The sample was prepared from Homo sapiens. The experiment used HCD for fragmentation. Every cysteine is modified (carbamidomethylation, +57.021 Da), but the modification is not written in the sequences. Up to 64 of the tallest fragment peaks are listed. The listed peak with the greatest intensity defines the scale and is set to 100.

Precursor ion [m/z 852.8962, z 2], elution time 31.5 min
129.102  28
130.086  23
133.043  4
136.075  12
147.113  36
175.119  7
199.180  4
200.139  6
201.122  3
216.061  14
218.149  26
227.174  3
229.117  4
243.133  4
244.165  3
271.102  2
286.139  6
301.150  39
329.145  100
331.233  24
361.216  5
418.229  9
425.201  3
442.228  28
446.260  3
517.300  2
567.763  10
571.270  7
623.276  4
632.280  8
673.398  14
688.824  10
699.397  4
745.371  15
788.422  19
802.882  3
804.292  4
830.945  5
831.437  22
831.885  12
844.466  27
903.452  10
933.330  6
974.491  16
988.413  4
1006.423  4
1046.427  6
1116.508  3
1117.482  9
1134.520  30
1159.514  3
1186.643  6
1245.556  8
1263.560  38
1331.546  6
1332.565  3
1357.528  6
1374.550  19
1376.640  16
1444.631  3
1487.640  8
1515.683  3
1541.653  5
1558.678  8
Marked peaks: [(147.113, "y1 +K"), (218.149, "y2 +A"), (331.233, "y3 +L"), (446.260, "y4 +D"), (517.300, "y5 +A"), (673.398, "y6 +R"), (788.422, "y7 +D"), (903.452, "y8 +D"), (974.491, "y9 +A"), (1134.520, "y10 +C"), (567.763, "y10^2+"), (1263.560, "y11 +E"), (632.280, "y11^2+"), (1376.640, "y12 +L"), (688.824, "y12^2+"), (745.371, "y13^2+ +L"), (802.882, "y14^2+ +D"), (216.061, "b2 +(carb)-GD"), (329.145, "b3 +L"), (442.228, "b4 +L"), (571.270, "b5 +E"), (1374.550, "b12"), (1487.640, "b13 +L"), (1558.678, "b14 +A"), (129.102, "y1-18"), (130.086, "y1-17"), (200.139, "y2-18"), (201.122, "y2-17"), (1116.508, "y10-18"), (1117.482, "y10-17"), (1245.556, "y11-18"), (623.276, "y11-18^2+"), (1357.528, "b12-17"), (1541.653, "b14-17"), (301.150, "a3"), (199.180, "internal LL-28"), (227.174, "internal LL"), (229.117, "internal DL"), (243.133, "internal LE"), (133.043, "immonium C(cam)")]
Assignment: (carb)-GDLLECADDRADLAK
Confidence in the match: high, 99%
Molecular formula: C68H113N21O28S
Theoretical neutral mass: 1703.7785 Da
From protein: Albumin (ALB, P02768)
Taxon: Homo sapiens
Order taken from the database: none